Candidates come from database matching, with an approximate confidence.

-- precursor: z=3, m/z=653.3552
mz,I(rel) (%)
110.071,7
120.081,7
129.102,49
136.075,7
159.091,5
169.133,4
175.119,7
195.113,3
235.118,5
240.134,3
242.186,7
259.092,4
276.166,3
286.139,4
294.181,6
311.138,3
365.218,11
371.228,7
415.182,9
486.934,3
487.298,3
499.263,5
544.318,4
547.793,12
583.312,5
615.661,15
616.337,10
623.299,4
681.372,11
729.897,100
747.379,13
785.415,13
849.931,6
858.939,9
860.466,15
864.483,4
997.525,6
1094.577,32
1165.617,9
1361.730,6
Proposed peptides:
1. IKEEPPVAPHLMEQLAR	99%
Precursor error: -0.9 ppm; Explained intensity: 76%; Bonds covered: 13 of 16; Protein match: Kelch domain-containing protein 9 (KLHDC9, Q8NEP7); Location: 228-244; Taxon: Homo sapiens; Precursor neutral mass: 1957.044 Da
Fragment assignments: {"729.90": "y13(2+)", "1094.58": "y9", "860.47": "y7", "615.66": "y16(3+)", "785.42": "y14-H2O(2+)", "747.38": "y6", "547.79": "y9(2+)", "681.37": "y12(2+)", "365.22": "internal PPVA", "616.34": "y5", "858.94": "y15(2+)", "1165.62": "y10", "175.12": "y1", "371.23": "b3", "242.19": "b2", "110.07": "H immonium", "1361.73": "y12", "294.18": "internal PPV", "997.53": "y8", "849.93": "y15-H2O(2+)", "583.31": "y10(2+)", "499.26": "y8(2+)", "235.12": "internal PH", "259.09": "internal EE", "864.48": "b8", "487.30": "y4", "195.11": "internal PP"}

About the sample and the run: Organism(s): Homo sapiens. Enzyme used for proteolysis: trypsin. The spectra were recorded with HCD fragmentation.